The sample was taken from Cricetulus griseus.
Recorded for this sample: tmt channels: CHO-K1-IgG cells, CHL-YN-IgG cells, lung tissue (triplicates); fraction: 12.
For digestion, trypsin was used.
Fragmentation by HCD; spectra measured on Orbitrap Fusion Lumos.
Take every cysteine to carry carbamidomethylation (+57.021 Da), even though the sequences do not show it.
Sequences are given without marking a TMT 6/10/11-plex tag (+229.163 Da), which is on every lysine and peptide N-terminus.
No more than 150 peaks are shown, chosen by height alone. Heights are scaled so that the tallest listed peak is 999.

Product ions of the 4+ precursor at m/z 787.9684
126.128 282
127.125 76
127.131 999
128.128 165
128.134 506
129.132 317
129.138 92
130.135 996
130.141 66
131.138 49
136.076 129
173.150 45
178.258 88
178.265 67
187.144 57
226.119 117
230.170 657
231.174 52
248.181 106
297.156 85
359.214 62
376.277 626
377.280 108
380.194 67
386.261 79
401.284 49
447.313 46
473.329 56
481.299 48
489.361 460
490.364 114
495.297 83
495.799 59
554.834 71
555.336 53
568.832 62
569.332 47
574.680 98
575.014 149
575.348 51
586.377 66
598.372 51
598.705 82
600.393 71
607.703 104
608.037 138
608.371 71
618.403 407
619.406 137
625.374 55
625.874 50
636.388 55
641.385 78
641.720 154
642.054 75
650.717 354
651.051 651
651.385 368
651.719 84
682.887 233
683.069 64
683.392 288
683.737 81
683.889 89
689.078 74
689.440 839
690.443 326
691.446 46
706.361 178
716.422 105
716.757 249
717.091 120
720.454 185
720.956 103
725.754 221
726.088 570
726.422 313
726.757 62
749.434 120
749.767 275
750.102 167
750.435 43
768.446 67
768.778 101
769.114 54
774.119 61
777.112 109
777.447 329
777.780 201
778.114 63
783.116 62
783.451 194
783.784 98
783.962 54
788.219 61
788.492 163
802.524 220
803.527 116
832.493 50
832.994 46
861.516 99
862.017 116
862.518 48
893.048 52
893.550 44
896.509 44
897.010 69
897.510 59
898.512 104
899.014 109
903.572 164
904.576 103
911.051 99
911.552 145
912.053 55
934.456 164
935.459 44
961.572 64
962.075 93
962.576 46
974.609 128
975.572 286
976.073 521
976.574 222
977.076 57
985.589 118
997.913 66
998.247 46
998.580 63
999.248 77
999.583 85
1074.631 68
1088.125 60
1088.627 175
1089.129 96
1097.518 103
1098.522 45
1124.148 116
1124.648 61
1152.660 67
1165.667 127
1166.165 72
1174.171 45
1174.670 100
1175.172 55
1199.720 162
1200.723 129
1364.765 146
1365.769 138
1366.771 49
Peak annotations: 126.128 is tag reporter, 127.125 is tag reporter, 127.131 is tag reporter, 128.128 is tag reporter, 128.134 is tag reporter, 129.132 is tag reporter, 129.138 is tag reporter, 130.135 is tag reporter, 130.141 is tag reporter, 131.138 is tag reporter, 226.119 is int(PQ), 230.170 is intact tag, 231.174 is intact tag isotope, 297.156 is int(PQA), 359.214 is b1, 376.277 is y1, 377.280 is y1 isotope, 489.361 is y2, 490.364 is y2 isotope, 495.297 is b4^2+, 495.799 is b4^2+ isotope, 568.832 is b5^2+, 569.332 is b5^2+ isotope, 574.680 is b8^3+, 575.014 is b8^3+ isotope, 575.348 is b8^3+ 2nd isotope, 586.377 is int(LDK), 600.393 is y3-18, 607.703 is b9^3+, 608.037 is b9^3+ isotope, 608.371 is b9^3+ 2nd isotope, 618.403 is y3, 619.406 is y3 isotope, 625.374 is b6^2+, 625.874 is b6^2+ isotope, 650.717 is b10^3+, 651.051 is b10^3+ isotope, 651.385 is b10^3+ 2nd isotope, 651.719 is b10^3+ 3rd isotope, 682.887 is b7^2+, 683.069 is b11^3+, 683.392 is b7^2+ isotope, 683.889 is b7^2+ 2nd isotope, 689.440 is y4, 690.443 is y4 isotope, 691.446 is y4 2nd isotope, 725.754 is b12^3+, 749.434 is b13^3+, 749.767 is b13^3+ isotope, 750.102 is b13^3+ 2nd isotope, 750.435 is b13^3+ 3rd isotope, 783.116 is b14^3+, 802.524 is y5, 803.527 is y5 isotope, 861.516 is b8^2+, 862.017 is b8^2+ isotope, 862.518 is b8^2+ 2nd isotope, 893.048 is y12^2+, 893.550 is y12^2+ isotope, 903.572 is y6, 904.576 is y6 isotope, 911.051 is b9^2+, 911.552 is b9^2+ isotope, 912.053 is b9^2+ 2nd isotope, 974.609 is y7, 975.572 is b10^2+, 976.073 is b10^2+ isotope, 976.574 is b10^2+ 2nd isotope, 977.076 is b10^2+ 3rd isotope, 1088.125 is b12^2+, 1165.667 is b14-17^2+, 1166.165 is b14-17^2+ isotope, 1174.171 is b14^2+, 1174.670 is b14^2+ isotope, 1175.172 is b14^2+ 2nd isotope, 1199.720 is y9, 1200.723 is y9 isotope, 1364.765 is b7, 1365.769 is b7 isotope, 1366.771 is b7 2nd isotope
Best candidate: EKLCFLDKVEPQATIAEIK (99%)
Elemental formula: C132[13C]16H246N28[15N]4O39S
Monoisotopic mass: 3147.8389 Da
Precursor error: +1.8 ppm
Explained intensity: 68%
Bonds covered: 16 of 18
Observed mass: 3147.844 Da
Order taken from the database: K2-C4